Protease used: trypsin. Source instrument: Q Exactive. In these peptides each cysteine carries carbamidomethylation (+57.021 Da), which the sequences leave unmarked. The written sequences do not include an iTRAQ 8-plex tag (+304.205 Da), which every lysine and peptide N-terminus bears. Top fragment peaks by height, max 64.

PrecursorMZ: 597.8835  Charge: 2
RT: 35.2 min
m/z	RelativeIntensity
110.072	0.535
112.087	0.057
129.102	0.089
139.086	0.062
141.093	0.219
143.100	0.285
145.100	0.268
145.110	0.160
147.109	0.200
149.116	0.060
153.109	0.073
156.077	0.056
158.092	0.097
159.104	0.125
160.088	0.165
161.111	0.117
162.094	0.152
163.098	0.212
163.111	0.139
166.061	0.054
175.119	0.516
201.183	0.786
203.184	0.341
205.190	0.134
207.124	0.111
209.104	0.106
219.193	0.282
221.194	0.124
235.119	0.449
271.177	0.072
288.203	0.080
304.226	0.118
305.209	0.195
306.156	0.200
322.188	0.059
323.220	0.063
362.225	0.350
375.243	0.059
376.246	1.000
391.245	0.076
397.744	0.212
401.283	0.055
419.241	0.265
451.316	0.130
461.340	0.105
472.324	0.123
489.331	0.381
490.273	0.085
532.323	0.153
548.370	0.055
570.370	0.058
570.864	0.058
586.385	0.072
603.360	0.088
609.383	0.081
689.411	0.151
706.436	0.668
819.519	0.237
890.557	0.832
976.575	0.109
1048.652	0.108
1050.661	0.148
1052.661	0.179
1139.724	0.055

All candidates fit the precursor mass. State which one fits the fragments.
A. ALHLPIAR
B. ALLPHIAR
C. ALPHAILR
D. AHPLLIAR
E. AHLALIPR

ALPHAILR (C). b and y ions matched: 5 for A, 5 for B, 12 for C, 5 for D and 3 for E.

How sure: 99%
Annotation: y1 = 175.119, y2 = 288.203, y3 = 401.283, y4 = 472.324, y5 = 609.383, y6 = 706.436, y7 = 819.519, b1 = 376.246, b2 = 489.331, b3 = 586.385, b4++ = 362.225, b5++ = 397.744, y1-NH3 = 158.092, y2-NH3 = 271.177, y6-NH3 = 689.411, a2 = 461.340, PHA internal = 306.156, HAI internal = 322.188, LPHA internal = 419.241, PHAIL internal = 532.323, H immonium = 110.072, R-NH3 immonium = 112.087